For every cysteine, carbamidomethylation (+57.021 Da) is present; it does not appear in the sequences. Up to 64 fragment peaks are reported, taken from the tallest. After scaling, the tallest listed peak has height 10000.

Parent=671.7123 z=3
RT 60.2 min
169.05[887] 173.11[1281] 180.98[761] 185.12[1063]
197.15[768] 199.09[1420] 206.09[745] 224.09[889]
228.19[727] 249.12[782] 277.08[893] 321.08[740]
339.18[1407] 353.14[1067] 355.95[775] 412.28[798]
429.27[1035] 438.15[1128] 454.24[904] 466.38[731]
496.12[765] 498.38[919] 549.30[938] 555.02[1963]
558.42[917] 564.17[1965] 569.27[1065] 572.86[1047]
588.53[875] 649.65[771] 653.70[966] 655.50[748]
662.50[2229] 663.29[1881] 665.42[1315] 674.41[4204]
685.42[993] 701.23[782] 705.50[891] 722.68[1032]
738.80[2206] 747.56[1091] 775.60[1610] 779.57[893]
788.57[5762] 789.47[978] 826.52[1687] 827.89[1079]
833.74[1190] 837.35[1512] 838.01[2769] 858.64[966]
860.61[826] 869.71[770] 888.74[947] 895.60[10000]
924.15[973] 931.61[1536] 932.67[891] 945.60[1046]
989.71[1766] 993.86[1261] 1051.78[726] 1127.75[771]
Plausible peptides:
#1 SK(+8)DVVEPLLR(+10)PQWYVR(+10) [firm]
Molecular formula: C74[13C]18H145N15[15N]10O24; Bonds covered: 8 of 15; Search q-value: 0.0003; Protein: Valine--tRNA ligase (VARS1, P26640); Residues: 666-681; Organism: Homo sapiens; Neutral mass: 2012.115 Da; Order not shown by the fragments: S1-K2, P7-L9, P11-V15
Interpreted peaks: y1 (185.12) | b2-H2O (206.09) | b2 (224.09) | b3-H2O (321.08) | b3 (339.18) | y3-H2O (429.27) | b4 (438.15) | y8^2 or b10-H2O^2 (569.27) | y10^2 (674.41) | y11^2 (738.80) | y12^2 (788.57) | y13^2 (838.01) | y6 (858.64) | y14^2 (895.60) | b9 (989.71)

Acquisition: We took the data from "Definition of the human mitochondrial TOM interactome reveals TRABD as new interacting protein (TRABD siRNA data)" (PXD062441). The origin of the sample is Homo sapiens. Recorded for this sample: strain: HEK293 Flp-In T-REx; material: whole cell lysate; medium: SILAC DMEM high glucose with 10% dialyzed FBS; time: 72 h after siRNA transfection; silac mix: TRABD siRNA versus non-targeting siRNA. Proteins were proteolysed with trypsin. Acquired on Orbitrap Ascend with HCD. Expect fragment mass errors of up to 0.5 m/z.